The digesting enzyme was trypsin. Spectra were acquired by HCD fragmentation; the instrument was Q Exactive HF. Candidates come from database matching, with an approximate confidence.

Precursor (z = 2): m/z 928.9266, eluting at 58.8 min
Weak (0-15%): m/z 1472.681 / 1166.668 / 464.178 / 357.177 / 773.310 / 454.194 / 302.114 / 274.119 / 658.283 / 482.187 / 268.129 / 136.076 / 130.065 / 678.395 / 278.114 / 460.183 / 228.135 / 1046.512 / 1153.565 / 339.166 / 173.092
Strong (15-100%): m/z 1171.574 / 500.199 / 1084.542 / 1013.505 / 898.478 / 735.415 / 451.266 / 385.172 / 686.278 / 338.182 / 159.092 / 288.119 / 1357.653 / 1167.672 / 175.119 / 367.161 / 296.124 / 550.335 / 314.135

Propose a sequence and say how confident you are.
{"[Gln->pyro-Glu]-QTTADWSADYGQVLYR": "high"}

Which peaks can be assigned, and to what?
1171.574 is y10 | 500.199 is b5 | 1084.542 is y9 | 1013.505 is y8 | 898.478 is y7 | 735.415 is y6 | 451.266 is y3 | 385.172 is b4 | 686.278 is b6 | 338.182 is y2 | 159.092 is imm. W | 288.119 is int. TAD | 1357.653 is y11 | 175.119 is y1 | 367.161 is b4-H2O | 296.124 is b3-H2O | 550.335 is y4 | 314.135 is b3 | 1472.681 is y12 | 464.178 is int. DYGQ | 357.177 is a4 | 773.310 is b7 | 302.114 is int. DW | 274.119 is int. WS | 658.283 is a6 | 482.187 is b5-H2O | 136.076 is imm. Y | 678.395 is y5 | 460.183 is int. ADWS | 228.135 is int. QV | 1153.565 is y10-H2O | 173.092 is int. TA